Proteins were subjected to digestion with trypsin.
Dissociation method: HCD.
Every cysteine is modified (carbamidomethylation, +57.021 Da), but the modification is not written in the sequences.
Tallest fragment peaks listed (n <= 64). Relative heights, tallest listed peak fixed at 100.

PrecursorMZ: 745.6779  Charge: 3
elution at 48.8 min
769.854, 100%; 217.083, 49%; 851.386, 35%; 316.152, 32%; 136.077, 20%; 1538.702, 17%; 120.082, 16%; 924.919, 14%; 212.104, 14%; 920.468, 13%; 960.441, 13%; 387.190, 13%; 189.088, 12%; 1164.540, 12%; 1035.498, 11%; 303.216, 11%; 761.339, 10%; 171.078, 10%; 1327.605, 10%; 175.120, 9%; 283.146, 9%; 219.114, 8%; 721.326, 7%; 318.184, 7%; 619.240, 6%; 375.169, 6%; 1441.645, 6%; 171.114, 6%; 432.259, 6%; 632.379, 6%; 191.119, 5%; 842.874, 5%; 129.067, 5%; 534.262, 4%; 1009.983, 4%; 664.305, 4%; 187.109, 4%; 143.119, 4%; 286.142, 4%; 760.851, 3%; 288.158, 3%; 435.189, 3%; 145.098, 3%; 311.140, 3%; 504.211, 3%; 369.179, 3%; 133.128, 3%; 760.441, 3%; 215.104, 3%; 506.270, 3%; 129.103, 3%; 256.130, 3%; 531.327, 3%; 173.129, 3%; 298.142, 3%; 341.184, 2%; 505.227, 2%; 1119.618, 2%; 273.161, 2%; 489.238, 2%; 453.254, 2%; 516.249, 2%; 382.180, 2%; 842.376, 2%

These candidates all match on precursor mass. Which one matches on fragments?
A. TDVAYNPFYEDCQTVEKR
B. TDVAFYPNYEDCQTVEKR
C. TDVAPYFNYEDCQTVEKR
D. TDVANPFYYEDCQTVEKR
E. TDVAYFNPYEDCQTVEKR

TDVAFYPNYEDCQTVEKR, labeled B.

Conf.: 99%
Assignments:
175.120: y1 +R
303.216: y2 +K
432.259: y3 +E
531.327: y4 +V
632.379: y5 +T
760.441: y6 +Q
920.468: y7 +C
1035.498: y8 +D
1164.540: y9 +E
1327.605: y10 +Y
664.305: y10++
1441.645: y11 +N
721.326: y11++
1538.702: y12 +P
769.854: y12++
851.386: y13++ +Y
924.919: y14++ +F
960.441: y15++ +A
1009.983: y16++ +V
217.083: b2 +TD
316.152: b3 +V
387.190: b4 +A
534.262: b5 +F
760.851: y12-H2O++
761.339: y12-NH3++
842.376: y13-H2O++
842.874: y13-NH3++
298.142: b3-H2O
369.179: b4-H2O
516.249: b5-H2O
189.088: a2
288.158: a3
143.119: internal VA-CO
171.114: internal VA
187.109: internal DV-CO
191.119: internal AF-CO
212.104: internal PN
215.104: internal DV
219.114: internal AF
283.146: internal FY-CO
286.142: internal DVA
311.140: internal FY
318.184: internal VAF
375.169: internal YPN
382.180: internal AFY
504.211: internal PNYE
619.240: internal PNYED
120.082: imm(F)
136.077: imm(Y)